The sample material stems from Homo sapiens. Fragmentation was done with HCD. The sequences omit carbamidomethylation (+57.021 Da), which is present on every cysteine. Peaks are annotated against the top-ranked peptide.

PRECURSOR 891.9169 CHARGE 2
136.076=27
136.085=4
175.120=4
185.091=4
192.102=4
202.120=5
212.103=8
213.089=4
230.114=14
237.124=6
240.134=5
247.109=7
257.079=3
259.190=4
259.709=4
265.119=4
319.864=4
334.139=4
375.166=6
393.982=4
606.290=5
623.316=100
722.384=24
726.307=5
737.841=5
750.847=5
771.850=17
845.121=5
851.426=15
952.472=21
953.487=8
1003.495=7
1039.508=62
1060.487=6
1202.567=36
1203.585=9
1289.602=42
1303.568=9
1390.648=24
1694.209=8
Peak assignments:
y1 +R	175.120
y5	623.316
y6 +V	722.384
y7 +E	851.426
y8 +T	952.472
y9 +S	1039.508
y10 +Y	1202.567
y11 +S	1289.602
y12 +T	1390.648
b2 +YT	265.119
y5-NH3	606.290
y13-H2O^2	750.847
b2-H2O	247.109
b3-H2O	375.166
b6-H2O	726.307
a2	237.124
int PS	185.091
int TQ-CO	202.120
int TQ-H2O	212.103
int TQ	230.114
imm Y	136.076
Leading candidate: YTQTSYSTEVPSTYR
Probability correct: 0.99
Modified residues: none
Molecular formula: C78H115N19O29
Precursor mass error: +4.7 ppm
Matched intensity: 79%
Bonds covered: 10 of 14
Protein match: BAG family molecular chaperone regulator 4 (BAG4, O95429)
Position in protein: 160-174